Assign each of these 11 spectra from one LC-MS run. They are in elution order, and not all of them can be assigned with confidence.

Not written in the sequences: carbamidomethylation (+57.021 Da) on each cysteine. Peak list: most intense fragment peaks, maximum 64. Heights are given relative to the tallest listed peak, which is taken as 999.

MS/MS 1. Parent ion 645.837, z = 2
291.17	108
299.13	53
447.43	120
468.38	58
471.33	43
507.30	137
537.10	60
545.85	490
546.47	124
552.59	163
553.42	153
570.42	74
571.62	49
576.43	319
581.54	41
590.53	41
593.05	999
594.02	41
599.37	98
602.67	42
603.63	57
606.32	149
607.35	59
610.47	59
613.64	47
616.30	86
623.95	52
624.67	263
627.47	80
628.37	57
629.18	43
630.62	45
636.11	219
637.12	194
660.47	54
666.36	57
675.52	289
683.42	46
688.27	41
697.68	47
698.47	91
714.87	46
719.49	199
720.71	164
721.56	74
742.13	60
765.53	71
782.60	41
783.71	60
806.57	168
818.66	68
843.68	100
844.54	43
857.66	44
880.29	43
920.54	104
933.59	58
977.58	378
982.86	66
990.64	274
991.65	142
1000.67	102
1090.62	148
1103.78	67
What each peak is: nothing assigned
Top hit: no peptide assigned

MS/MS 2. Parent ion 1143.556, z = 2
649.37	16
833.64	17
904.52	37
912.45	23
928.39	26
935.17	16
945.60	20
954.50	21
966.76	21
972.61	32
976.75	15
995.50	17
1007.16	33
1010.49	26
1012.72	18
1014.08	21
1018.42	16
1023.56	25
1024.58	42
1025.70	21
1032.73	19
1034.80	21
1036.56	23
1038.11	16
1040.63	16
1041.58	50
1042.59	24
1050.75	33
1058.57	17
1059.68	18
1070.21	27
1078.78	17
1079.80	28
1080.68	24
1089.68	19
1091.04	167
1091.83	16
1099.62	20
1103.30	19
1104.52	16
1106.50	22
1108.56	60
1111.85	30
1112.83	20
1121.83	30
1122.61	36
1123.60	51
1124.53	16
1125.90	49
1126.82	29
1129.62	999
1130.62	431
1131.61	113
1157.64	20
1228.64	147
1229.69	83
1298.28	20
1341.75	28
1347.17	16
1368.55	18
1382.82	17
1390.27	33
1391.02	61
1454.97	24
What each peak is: 904.52: y8, 1129.62: y11 +PGA, 1228.64: y12 +V, 1341.75: y13 +L, 1454.97: y14 +L, 928.39: b9-NH3, 1041.58: b10-NH3, 1042.59: b10-NH3 isotope, 1130.62: y11 isotope, 1229.69: y12 isotope
Top hit: ANQN(+0.98)SSNDLLVPGAAQAIDQMK [0.25]; else AN(+0.98)QNSSNDLLVPGAAQAIDQMK [0.25]; else ANQNSSN(+0.98)DLLVPGAAQAIDQMK [0.20]; else ANQ(+0.98)NSSNDLLVPGAAQAIDQMK [0.20]
Protein: Small, acid-soluble spore protein B (sspB, P04832)
Residues: 2-23
Protein's organism: Bacillus subtilis

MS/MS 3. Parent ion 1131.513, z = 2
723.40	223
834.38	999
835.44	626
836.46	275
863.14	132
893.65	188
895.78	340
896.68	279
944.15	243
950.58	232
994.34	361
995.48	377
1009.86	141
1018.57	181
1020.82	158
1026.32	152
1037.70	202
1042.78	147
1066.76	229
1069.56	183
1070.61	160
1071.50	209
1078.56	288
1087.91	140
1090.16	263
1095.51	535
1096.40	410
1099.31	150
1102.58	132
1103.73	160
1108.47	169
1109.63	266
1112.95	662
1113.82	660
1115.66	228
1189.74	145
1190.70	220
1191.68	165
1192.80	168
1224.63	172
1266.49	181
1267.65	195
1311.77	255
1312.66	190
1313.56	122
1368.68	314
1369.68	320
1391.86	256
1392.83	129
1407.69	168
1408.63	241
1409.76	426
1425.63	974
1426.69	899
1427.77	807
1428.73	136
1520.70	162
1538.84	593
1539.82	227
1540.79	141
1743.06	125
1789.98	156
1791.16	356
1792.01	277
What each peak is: 834.38: y8, 994.34: y9 +C, 1095.51: y10 +T, 1224.63: y11 +E, 1311.77: y12 +S, 1368.68: y13 +G, 1425.63: y14 +G, 1538.84: y15 +L, 1102.58: y20++, 723.40: b6, 893.65: b8 +LG, 950.58: b9 +G, 1037.70: b10 +S, 1267.65: b12 +ET, 1078.56: y10-NH3, 1407.69: y14-H2O, 1408.63: y14-NH3, 1520.70: y15-H2O, 1409.76: b13-H2O, 835.44: y8 isotope, 1096.40: y10 isotope, 1312.66: y12 isotope, 1369.68: y13 isotope, 1426.69: y14 isotope, 1539.82: y15 isotope
Top hit: GYFQ(+0.98)LILGGSETCPSCQGTGK at M+1 [0.90]
Explained intensity: 50%
Protein: Uncharacterized protein YuiA (yuiA, O32110)
Residues: 19-39
Protein's organism: Bacillus subtilis

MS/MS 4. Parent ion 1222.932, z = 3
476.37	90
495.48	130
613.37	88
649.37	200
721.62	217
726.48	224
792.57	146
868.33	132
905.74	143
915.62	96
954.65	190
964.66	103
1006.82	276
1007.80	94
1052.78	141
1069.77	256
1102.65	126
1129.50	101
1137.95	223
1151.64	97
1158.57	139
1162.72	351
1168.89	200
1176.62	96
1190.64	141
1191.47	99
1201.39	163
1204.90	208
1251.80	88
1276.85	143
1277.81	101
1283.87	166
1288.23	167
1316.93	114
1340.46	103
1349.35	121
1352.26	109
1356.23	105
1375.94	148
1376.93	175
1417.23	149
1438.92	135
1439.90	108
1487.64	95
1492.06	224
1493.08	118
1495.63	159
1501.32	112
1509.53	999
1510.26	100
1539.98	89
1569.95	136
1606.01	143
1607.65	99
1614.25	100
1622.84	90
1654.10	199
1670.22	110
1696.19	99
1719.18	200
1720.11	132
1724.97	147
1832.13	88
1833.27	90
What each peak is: 649.37: y5, 964.66: y8 +MAI, 1670.22: y32++, 1417.23: b29++, 1509.53: b31++ +AI, 1696.19: b34++ +PEF
Top hit: AALAIGADGVMAEVHPDPSVALSDSAQQMAIPEFEK at M+1 [0.25]; else AALAIGADGVMAEVHPDPSVALSDSAQ(+0.98)QMAIPEFEK [0.15]; else AALAIGADGVMAEVHPDPSVALSDSAQQ(+0.98)MAIPEFEK [0.10]

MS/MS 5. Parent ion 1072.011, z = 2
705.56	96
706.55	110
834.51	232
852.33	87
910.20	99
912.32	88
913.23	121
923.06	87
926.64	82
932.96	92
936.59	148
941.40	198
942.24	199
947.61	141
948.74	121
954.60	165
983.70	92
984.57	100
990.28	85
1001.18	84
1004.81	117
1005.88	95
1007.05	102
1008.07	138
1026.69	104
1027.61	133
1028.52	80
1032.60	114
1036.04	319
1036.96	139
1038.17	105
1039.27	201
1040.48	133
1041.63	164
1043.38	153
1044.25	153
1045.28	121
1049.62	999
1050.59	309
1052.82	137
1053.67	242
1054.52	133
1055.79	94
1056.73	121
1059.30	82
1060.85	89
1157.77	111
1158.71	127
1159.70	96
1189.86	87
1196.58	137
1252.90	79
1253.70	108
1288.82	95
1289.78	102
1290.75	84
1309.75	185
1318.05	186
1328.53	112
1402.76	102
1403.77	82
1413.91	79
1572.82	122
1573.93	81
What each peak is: 705.56: y6, 834.51: y7 +E, 947.61: y8 +L, 1189.86: y10 +EL, 1001.18: y16++, 954.60: b8, 1196.58: b10 +EL, 1309.75: b11 +L
Top hit: AAYDQ(+0.98)FEQELLETSQELK [0.65]; else AAYDQFEQ(+0.98)ELLETSQELK [0.10]

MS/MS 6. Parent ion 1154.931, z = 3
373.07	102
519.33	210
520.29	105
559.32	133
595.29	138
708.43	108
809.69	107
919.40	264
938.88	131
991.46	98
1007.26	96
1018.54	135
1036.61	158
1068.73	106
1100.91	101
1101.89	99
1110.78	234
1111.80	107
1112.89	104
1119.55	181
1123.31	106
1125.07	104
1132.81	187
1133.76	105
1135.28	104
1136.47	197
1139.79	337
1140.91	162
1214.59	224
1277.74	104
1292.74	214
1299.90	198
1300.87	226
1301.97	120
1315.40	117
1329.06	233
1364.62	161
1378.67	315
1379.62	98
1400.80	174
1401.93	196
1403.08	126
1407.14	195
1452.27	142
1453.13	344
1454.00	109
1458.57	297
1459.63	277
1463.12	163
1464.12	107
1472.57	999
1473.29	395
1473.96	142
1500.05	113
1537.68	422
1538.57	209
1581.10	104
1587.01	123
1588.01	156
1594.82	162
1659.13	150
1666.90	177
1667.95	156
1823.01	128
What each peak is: 519.33: y4, 1139.79: y20++, 1453.13: y26++, 559.32: b5, 1587.01: b15, 1214.59: b22++, 1329.06: b24++ +TQ(+0.98), 1378.67: b25++ +V, 1407.14: b26++ +G, 1472.57: b27++ +M, 1594.82: b29++ +PF, 1659.13: b30++ +Q, 1018.54: y9-H2O, 938.88: y16++ or b26+++, 1036.61: y9 or b19++
Top hit: VRGMDIVIVTTANTDEEARELLTQ(+0.98)VGMPFQK [0.70]; else VRGMDIVIVTTANTDEEARELLTQVGMPFQ(+0.98)K [0.05]

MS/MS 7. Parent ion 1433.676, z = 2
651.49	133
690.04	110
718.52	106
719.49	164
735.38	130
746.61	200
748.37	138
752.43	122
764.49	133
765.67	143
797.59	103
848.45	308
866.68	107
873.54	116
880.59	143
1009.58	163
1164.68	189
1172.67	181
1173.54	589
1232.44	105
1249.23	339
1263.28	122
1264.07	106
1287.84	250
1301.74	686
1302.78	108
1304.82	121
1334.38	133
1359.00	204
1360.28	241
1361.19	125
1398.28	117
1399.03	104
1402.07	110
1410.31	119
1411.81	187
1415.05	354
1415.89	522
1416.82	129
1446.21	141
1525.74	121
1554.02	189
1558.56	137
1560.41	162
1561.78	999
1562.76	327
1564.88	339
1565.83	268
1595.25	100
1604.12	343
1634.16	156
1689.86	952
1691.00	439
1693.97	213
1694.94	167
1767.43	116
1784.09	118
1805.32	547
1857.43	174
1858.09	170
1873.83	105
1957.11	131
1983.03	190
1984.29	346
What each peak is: 752.43: y6, 880.59: y7 +Q, 1009.58: y8 +E, 1172.67: y9 +Y, 1301.74: y10 +E, 1415.05: y11 +L, 1561.78: y12 +F, 1689.86: y14 +GA, 1360.28: y23++, 765.67: b6, 866.68: b7 +T, 1858.09: b16, 735.38: y6-NH3, 1983.03: y17-H2O, 748.37: b6-NH3, 848.45: b7-H2O, 1287.84: b12-H2O, 1302.78: y10 isotope, 1562.76: y12 isotope, 1691.00: y14 isotope
Top hit: FN(+0.98)IEFITPVDGAFLEYEQQSENFK [0.75]; else FNIEFITPVDGAFLEYEQQSENFK at M+1 [0.05]

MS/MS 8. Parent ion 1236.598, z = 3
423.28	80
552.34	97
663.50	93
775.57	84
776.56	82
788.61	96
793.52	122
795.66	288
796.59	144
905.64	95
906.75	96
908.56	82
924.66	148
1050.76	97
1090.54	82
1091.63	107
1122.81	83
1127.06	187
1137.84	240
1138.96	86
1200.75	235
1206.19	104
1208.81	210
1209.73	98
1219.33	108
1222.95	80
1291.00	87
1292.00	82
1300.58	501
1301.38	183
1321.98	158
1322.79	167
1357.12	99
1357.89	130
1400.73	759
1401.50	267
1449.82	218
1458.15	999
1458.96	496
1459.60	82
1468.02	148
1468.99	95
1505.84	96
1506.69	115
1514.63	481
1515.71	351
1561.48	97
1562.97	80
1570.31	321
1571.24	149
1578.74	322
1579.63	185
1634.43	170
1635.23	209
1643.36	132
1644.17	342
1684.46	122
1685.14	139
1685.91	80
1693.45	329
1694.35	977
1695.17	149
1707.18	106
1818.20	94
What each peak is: 795.66: y7, 924.66: y8 +E, 1137.84: y10 +NV, 905.64: y16++, 1300.58: y23++, 1357.12: y24++ +I, 1458.15: y26++ +DS, 1514.63: y27++ +L, 1578.74: y28++ +Q, 1693.45: y30++ +TE, 1505.84: b26++, 1449.82: y13-H2O, 1684.46: y30-H2O++, 796.59: y7 isotope, 1138.96: y10 isotope
Top hit: (+27.99)-M(+15.99)FTEQLDSIISFAEELNEVNTDNVEPTTHVLK [0.20]; else M(+15.99)FT(+27.99)EQLDSIISFAEELNEVNTDNVEPTTHVLK [0.10]

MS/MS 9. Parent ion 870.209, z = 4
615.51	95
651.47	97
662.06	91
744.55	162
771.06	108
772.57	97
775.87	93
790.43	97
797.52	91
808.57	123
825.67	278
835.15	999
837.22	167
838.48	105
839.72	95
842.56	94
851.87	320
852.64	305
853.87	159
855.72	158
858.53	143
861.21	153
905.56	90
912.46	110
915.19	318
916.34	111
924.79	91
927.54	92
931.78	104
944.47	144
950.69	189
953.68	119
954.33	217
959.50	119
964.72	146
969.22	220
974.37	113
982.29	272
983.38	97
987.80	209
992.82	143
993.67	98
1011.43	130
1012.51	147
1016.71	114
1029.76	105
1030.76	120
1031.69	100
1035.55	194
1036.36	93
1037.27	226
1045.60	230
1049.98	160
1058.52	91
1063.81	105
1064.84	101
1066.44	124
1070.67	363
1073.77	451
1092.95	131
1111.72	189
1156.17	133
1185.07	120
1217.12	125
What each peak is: 615.51: y6, 744.55: y7 +E, 944.47: y9 +AE, 1045.60: y10 +T, 915.19: y17++, 964.72: y18++ +V, 1073.77: y30+++, 662.06: b13++, 825.67: b16++ +DLV, 861.21: b17++ +A, 982.29: b19++ +EL, 1217.12: b23++
Top hit: GAMRVPTPNVSLVDLVAELNQEVTAEEVNAALK [0.90]
Explained intensity: 23%
Protein: Glyceraldehyde-3-phosphate dehydrogenase 1 (gapA, P09124)
Residues: 230-262
Protein's organism: Bacillus subtilis
Termini: one end was not made by the enzyme

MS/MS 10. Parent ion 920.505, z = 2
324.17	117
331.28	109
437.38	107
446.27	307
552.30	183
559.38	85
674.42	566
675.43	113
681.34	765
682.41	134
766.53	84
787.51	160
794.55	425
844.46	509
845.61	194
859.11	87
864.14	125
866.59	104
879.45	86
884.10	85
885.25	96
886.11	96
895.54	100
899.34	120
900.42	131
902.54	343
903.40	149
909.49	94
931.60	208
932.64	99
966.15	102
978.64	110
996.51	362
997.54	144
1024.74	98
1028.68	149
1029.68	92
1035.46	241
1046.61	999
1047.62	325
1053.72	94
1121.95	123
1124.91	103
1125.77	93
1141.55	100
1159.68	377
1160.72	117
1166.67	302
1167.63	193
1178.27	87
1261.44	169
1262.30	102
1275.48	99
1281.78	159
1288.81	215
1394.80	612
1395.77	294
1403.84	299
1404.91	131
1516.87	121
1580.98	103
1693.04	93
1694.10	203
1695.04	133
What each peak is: 331.28: y3 +ALK, 446.27: y4 +D, 559.38: y5 +I, 674.42: y6 +D, 787.51: y7 +L, 844.46: y8 +G, 931.60: y9 +S, 1046.61: y10 +D, 1159.68: y11 +I, 1288.81: y12 +E, 1403.84: y13 +D, 1516.87: y14 +L, 324.17: b3 +(+26.02)-IAI, 437.38: b4 +L, 552.30: b5 +D, 681.34: b6 +E, 794.55: b7 +I, 909.49: b8 +D, 996.51: b9 +S, 1053.72: b10 +G, 1166.67: b11 +L, 1281.78: b12 +D, 1394.80: b13 +I, 1580.98: b15 +DA, 978.64: b9-H2O, 766.53: a7, 675.43: y6 isotope, 682.41: b6 isotope, 845.61: y8 isotope, 932.64: y9 isotope, 997.54: b9 isotope, 1047.62: y10 isotope, 1160.72: y11 isotope, 1167.63: b11 isotope, 1395.77: b13 isotope, 1404.91: y13 isotope
Top hit: (+26.02)-IAILDEIDSGLDIDALK [0.90]
Explained intensity: 72%
Protein: Vegetative protein 296 (sufC, P80866)
Residues: 168-184
Protein's organism: Bacillus subtilis

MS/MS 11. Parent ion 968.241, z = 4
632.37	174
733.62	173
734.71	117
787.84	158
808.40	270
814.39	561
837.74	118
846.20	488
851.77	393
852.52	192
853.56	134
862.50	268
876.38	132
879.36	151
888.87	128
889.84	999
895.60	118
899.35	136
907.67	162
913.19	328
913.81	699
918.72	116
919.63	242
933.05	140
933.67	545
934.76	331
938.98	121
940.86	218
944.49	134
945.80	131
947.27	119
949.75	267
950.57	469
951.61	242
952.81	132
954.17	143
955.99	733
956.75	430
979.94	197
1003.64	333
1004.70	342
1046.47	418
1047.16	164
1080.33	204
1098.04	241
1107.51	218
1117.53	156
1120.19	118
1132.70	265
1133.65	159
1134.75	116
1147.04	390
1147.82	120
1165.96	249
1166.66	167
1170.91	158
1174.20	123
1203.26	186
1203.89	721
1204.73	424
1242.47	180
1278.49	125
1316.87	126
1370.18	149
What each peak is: 632.37: y6, 733.62: y7 +T, 862.50: y8 +E, 933.67: y9 +A, 1004.70: y10 +A, 1132.70: y11 +Q, 1316.87: y13 +LA, 814.39: b23+++, 1003.64: b29+++, 1046.47: b30+++ +E, 1203.89: y12 or b12, 934.76: y9 isotope, 1133.65: y11 isotope
Top hit: KDGQTEMVAVSGGFVEVRPDHVTILAQAAETAEGIDK at M+1 [0.90]
Explained intensity: 27%
Protein: ATP synthase epsilon chain (atpC, P37812)
Residues: 54-90
Protein's organism: Bacillus subtilis

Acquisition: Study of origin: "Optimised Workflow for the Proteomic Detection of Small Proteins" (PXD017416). Origin (species): Bacillus subtilis subsp. subtilis str. 168. Conditions of this sample: strain: 168 trp+; material: cells (intracellular proteins); extract: Lys-C digest; method: LTQ Orbitrap Elite, CID. These are CID spectra. MS2 resolution: low (0.5 m/z tolerance).